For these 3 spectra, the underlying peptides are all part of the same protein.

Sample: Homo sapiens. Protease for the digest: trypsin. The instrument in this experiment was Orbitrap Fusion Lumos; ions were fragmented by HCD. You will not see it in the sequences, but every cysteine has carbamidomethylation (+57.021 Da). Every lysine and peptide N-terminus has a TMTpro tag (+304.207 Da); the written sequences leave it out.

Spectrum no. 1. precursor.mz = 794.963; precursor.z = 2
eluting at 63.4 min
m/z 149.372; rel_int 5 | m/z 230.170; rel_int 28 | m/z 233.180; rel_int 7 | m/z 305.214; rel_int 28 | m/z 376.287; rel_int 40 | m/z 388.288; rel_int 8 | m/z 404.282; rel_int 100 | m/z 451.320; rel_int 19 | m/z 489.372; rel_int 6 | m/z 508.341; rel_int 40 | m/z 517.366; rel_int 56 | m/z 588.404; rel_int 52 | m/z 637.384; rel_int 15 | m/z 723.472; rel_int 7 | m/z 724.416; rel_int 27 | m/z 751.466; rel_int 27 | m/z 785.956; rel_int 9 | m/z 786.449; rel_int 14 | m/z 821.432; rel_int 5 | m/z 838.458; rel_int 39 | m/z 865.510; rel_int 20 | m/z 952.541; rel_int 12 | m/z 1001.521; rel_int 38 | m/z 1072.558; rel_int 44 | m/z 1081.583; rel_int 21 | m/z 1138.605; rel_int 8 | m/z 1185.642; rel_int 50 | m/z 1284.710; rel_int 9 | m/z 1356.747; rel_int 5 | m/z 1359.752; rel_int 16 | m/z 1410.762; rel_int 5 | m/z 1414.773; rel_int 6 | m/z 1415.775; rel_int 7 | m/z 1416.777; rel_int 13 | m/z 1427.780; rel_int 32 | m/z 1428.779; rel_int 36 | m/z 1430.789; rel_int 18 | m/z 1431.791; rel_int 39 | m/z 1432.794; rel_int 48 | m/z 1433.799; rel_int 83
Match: VIAYNSEGK
Est. probability: 0.99
Fragment ions: 404.282: b1; 517.366: b2; 588.404: b3; 1185.642: y8; 1072.558: y7; 508.341: y2; 376.287: a1; 838.458: y5; 1001.521: y6; 305.214: cleaved tag; 751.466: b4; 724.416: y4; 1081.583: b7; 865.510: b5; 451.320: y1; 637.384: y3; 786.449: prec-17^2+; 952.541: b6; 785.956: prec-18^2+; 1138.605: b8; 723.472: a4; 489.372: a2; 821.432: y5-17

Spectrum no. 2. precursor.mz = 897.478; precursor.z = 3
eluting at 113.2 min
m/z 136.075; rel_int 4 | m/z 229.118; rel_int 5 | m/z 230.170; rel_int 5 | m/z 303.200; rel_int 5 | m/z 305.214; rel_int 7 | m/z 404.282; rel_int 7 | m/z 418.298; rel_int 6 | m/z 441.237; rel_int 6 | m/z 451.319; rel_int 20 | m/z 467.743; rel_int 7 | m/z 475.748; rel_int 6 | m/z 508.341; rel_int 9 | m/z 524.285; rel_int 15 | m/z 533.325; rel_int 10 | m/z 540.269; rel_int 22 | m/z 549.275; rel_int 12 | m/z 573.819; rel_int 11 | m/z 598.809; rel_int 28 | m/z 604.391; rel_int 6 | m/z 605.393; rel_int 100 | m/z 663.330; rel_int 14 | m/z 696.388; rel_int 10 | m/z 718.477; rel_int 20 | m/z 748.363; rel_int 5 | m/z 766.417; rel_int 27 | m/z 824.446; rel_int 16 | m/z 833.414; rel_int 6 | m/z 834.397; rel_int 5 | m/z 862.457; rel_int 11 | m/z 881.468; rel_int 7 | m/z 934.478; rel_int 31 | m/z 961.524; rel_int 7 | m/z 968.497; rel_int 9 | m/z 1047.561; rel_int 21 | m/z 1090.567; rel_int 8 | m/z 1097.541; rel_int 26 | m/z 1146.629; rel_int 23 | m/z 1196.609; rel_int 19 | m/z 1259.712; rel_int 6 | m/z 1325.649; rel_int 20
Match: EVYQGSEVECTVSSLLPGK
Est. probability: 0.98
Fragment ions: 605.393: y3; 1097.541: b7; 1325.649: b9; 718.477: y4; 451.319: y1; 1196.609: b8; 824.446: b4; 533.325: b2; 696.388: b3; 508.341: y2; 968.497: b6; 305.214: cleaved tag; 881.468: b5; 303.200: y3^2+; 229.118: int. EV; 136.075: imm(Y)

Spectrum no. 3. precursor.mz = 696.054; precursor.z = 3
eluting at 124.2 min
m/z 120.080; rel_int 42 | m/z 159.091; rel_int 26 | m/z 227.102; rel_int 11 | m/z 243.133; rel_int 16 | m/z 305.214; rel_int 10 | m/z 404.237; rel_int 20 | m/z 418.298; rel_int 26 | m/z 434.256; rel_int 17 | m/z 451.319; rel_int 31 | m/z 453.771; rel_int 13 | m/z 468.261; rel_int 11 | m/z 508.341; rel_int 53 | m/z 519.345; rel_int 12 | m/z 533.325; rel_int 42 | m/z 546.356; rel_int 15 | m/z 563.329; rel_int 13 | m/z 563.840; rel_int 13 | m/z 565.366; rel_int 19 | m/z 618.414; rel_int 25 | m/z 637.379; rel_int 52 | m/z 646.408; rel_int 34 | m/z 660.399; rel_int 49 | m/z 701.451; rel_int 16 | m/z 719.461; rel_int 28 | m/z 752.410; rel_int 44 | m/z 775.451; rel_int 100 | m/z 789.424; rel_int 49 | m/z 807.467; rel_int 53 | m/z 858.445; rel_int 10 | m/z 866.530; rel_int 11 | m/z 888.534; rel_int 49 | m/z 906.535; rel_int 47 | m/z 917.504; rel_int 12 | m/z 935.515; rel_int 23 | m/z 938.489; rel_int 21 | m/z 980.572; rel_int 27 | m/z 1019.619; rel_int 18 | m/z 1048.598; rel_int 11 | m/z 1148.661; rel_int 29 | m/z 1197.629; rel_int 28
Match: IQNFVLEWDEGK
Est. probability: 0.99
Fragment ions: 508.341: y2; 807.467: b4; 637.379: y3; 660.399: b3; 906.535: b5; 752.410: y4; 120.080: imm(F); 451.319: y1; 1148.661: b7; 418.298: b1; 159.091: imm(W); 938.489: y5; 1019.619: b6; 243.133: int. LE; 546.356: b2; 305.214: cleaved tag

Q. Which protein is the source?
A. Fibronectin type-III domain-containing protein 3A (FNDC3A, Q9Y2H6).

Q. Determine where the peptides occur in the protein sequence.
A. IQNFVLEWDEGK (401-412), VIAYNSEGK (540-548), EVYQGSEVECTVSSLLPGK (711-729).

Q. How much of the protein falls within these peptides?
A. covered=40; length=1198 residues; coverage=3%